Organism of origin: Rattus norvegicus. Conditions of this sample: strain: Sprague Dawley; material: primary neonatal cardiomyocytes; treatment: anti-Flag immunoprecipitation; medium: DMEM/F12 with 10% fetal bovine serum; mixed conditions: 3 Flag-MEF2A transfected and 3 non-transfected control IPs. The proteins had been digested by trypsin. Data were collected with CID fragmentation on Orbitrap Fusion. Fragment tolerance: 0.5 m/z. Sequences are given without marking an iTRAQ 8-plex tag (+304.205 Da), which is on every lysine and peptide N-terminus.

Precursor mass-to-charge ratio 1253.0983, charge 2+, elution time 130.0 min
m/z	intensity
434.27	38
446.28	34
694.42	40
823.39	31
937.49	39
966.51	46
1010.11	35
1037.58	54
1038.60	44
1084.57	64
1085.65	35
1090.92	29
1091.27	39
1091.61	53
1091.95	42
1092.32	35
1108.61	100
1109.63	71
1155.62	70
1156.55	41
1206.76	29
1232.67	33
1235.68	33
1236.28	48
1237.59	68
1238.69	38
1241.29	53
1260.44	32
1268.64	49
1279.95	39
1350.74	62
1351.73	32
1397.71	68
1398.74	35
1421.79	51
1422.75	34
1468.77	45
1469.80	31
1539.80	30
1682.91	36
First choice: EMEENFALEAANYQDTIGR
P(correct): 99%
Precursor error: +1.0 ppm
Share of listed intensity explained: 72%
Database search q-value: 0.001
Species: Rattus norvegicus
Stretches of unproven order: M2-E3, N12-D15, T16-R19
Ions assigned:
434.27 → b1
446.28 → y4
694.42 → b3
823.39 → b4
937.49 → b5
966.51 → y8
1037.58 → y9
1038.60 → y9 isotope
1084.57 → b6
1085.65 → b6 isotope
1108.61 → y10
1109.63 → y10 isotope
1155.62 → b7
1156.55 → b7 isotope
1237.59 → y11
1238.69 → y11 isotope
1268.64 → b8
1350.74 → y12
1351.73 → y12 isotope
1397.71 → b9
1398.74 → b9 isotope
1421.79 → y13
1422.75 → y13 isotope
1468.77 → b10
1469.80 → b10 isotope
1539.80 → b11
1682.91 → y15